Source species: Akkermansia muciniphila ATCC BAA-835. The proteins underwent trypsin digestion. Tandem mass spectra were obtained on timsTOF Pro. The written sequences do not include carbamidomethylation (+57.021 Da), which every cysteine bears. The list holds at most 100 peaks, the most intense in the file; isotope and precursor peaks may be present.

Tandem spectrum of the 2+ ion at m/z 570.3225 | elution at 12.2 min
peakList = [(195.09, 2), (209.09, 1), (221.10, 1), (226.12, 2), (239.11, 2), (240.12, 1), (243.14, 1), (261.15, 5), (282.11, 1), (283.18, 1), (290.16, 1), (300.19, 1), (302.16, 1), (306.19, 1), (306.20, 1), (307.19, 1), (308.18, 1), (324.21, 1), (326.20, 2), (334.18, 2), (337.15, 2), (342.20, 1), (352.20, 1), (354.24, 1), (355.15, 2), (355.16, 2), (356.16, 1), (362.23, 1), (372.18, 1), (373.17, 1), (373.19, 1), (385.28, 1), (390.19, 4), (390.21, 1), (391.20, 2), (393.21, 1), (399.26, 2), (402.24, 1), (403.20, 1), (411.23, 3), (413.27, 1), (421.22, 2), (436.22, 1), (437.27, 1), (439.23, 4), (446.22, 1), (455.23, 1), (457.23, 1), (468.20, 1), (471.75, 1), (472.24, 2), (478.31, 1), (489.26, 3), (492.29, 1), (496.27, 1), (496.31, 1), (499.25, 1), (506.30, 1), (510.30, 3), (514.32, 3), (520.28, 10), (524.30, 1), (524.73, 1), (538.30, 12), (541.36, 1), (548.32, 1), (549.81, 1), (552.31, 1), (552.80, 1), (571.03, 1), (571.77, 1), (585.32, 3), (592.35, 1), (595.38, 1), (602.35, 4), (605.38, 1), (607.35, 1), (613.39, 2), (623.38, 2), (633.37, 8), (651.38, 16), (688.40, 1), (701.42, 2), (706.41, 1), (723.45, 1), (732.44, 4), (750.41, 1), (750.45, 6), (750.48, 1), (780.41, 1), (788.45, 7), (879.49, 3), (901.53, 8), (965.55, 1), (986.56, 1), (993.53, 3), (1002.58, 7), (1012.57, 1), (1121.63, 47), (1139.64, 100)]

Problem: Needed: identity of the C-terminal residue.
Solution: It is lysine (K).

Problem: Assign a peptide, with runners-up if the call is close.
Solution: HTISVLVENK
How sure: 99%

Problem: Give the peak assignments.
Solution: 1139.64 is prec | 651.38 is b6 | 538.30 is b5 | 520.28 is b5-H2O | 901.53 is y8 | 633.37 is b6-H2O | 788.45 is y7 | 1002.58 is y9 | 750.45 is b7 | 261.15 is y2 | 732.44 is b7-H2O | 602.35 is y5 | 439.23 is b4 | 390.19 is y3 | 879.49 is b8 | 585.32 is y5-NH3 | 993.53 is b9 | 489.26 is y4 | 510.30 is a5 | 623.38 is a6 | 326.20 is b6^2 | 472.24 is y4-NH3 | 239.11 is b2 | 421.22 is b4-H2O | 334.18 is b3-H2O | 391.20 is y3+i | 701.42 is y6 | 399.26 is internal-SVLV | 373.17 is y3-NH3 | 372.18 is y3-H2O | 243.14 is y2-H2O | 300.19 is internal-ISV | 221.10 is b2-H2O | 352.20 is b3

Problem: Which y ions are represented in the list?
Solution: y2, y3, y4, y5, y6, y7, y8 and y9.

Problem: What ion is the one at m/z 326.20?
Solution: m/z 326.20 is labelled b6^2, which refers to the first 6 residues (HTISVL), charge 2+.